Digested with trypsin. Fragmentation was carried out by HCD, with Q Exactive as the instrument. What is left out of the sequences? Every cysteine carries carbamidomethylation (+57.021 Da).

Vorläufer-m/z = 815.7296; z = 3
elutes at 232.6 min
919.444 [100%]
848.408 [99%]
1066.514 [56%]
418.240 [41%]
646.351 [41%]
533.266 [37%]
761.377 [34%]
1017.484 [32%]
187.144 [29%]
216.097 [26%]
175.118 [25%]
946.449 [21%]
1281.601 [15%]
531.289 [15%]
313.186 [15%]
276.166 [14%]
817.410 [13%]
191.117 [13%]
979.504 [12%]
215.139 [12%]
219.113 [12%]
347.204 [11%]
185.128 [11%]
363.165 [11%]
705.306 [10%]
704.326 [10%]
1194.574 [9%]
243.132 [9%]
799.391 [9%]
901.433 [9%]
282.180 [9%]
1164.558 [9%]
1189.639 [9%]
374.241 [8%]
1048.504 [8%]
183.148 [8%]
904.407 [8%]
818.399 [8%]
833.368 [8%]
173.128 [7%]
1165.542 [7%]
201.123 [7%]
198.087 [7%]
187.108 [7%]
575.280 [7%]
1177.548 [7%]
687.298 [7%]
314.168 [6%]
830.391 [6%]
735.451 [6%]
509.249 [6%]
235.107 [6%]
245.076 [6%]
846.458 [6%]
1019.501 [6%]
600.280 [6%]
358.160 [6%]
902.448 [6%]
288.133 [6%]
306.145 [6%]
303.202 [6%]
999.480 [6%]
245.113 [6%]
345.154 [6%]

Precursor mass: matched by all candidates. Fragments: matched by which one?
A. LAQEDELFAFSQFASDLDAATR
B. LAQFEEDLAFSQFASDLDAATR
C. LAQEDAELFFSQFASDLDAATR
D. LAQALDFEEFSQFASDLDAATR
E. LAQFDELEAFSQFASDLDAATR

Which one? E, LAQFDELEAFSQFASDLDAATR. The b and y ion matches total 18 for A, 18 for B, 16 for C, 16 for D and 20 for E.

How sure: probable, 90%
Interpreted peaks: 175.12 y1 | 276.17 y2 | 347.20 y3 | 418.24 y4 | 533.27 y5 | 646.35 y6 | 761.38 y7 | 848.41 y8 | 919.44 y9 | 1066.51 y10 | 1194.57 y11 | 1281.60 y12 | 185.13 b2 | 313.19 b3 | 575.28 b5 | 704.33 b6 | 817.41 b7 | 946.45 b8 | 1017.48 b9 | 1164.56 b10 | 830.39 y8-H2O | 901.43 y9-H2O | 1048.50 y10-H2O | 1177.55 y11-NH3 | 687.30 b6-NH3 | 799.39 b7-H2O | 999.48 b9-H2O | 191.12 AF-CO internal | 198.09 SQ-H2O internal | 215.14 EL-CO internal | 216.10 SQ internal | 219.11 AF internal | 235.11 FS internal | 243.13 EL internal | 245.08 DE internal | 288.13 AFS-H2O internal | 306.15 AFS internal | 314.17 LEA internal | 345.15 FSQ-H2O internal | 358.16 DEL internal | 363.17 FSQ internal